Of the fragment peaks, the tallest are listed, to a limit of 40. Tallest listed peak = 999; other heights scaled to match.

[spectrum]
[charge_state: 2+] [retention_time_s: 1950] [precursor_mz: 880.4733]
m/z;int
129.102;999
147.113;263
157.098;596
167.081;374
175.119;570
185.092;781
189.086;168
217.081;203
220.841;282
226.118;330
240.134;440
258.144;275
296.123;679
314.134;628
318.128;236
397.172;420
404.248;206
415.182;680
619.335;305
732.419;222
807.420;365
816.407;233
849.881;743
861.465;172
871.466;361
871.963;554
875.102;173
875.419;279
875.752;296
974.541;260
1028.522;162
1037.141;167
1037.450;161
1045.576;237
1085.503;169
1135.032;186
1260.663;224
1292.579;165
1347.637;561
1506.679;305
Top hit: KELENTALELSQKEK (confidence 0.99)
Mods: none
Elemental formula: C75H130N20O28
Theoretical neutral mass: 1758.9363 Da
Mass error: -2.4 ppm
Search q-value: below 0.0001
Observed mass: 1758.932 Da
Order not shown by the fragments: L3-E4, N5-T6, S11-Q12, K13-E14
Fragment assignments:
129.102	y1-H2O
147.113	y1
240.134	b2-H2O
258.144	b2
404.248	y3
619.335	y5
732.419	y6
807.420	b14++
816.407	y14++
861.465	y7
871.466	precursor-H2O++
871.963	precursor-NH3++
974.541	y8
1028.522	b9
1045.576	y9
1260.663	y11

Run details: This one is from Homo sapiens. Sample details: strain: HEK293; material: cell lysate; extract: GFP-Trap affinity pull-down. Digestion of the proteins employed trypsin. Setup: Q Exactive HF-X, HCD.